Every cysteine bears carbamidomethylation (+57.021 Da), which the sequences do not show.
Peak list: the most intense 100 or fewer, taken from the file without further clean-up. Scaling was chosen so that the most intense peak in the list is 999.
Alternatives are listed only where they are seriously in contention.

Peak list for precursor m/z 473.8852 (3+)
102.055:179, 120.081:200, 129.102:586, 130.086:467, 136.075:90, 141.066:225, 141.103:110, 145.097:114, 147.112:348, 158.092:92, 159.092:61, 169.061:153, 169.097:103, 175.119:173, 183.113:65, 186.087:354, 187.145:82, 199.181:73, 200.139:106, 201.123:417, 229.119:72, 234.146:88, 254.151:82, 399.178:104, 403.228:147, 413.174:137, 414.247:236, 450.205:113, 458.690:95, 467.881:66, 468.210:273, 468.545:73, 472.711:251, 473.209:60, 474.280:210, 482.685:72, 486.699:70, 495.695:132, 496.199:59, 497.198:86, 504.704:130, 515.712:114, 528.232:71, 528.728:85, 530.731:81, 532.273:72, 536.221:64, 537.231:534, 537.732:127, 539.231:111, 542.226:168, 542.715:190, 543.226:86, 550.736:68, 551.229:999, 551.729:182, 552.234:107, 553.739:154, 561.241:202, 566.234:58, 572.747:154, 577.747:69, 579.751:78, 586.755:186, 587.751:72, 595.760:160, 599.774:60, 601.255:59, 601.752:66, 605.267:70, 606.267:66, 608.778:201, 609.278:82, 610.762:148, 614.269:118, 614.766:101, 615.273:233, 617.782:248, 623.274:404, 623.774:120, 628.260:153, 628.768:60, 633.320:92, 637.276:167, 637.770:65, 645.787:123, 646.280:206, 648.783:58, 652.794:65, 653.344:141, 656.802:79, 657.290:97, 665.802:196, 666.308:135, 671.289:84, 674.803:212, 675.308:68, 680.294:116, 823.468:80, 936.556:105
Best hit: ANLLSSSNFEATK with a calcium ion in place of two protons (+37.947 Da) (unlocalised) [good]
Protein: Cytochrome b-c1 complex subunit 1, mitochondrial (COR1, P07256)
Location: 129-141
Precursor neutral mass: 1418.634 Da
Matched peaks: y1 = 147.112, y9^2 = 504.704, y10^2 = 561.241, y11^2 = 617.782, y12^2 = 674.803, y12^3 = 450.205, b2 = 186.087, y1-H2O = 129.102, y1-NH3 = 130.086, y9-H2O^2 = 495.695, y11-H2O^2 = 608.778, y12-H2O^2 = 665.802, b2-NH3 = 169.061, a2 = 158.092, precursor-H2O^3 = 467.881, precursor-NH3^3 = 468.210, Imm-F = 120.081, precursor-NH3^3 iso1 = 468.545, y9-H2O^2 iso1 = 496.199, y11-H2O^2 iso1 = 609.278, y12-H2O^2 iso1 = 666.308, y12^2 iso1 = 675.308

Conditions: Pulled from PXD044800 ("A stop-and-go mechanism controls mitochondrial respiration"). Sample origin: Saccharomyces cerevisiae. Experimental condition: material: mitochondria. Enzymatic digestion was performed using trypsin. Acquisition instrument: Orbitrap Exploris 480.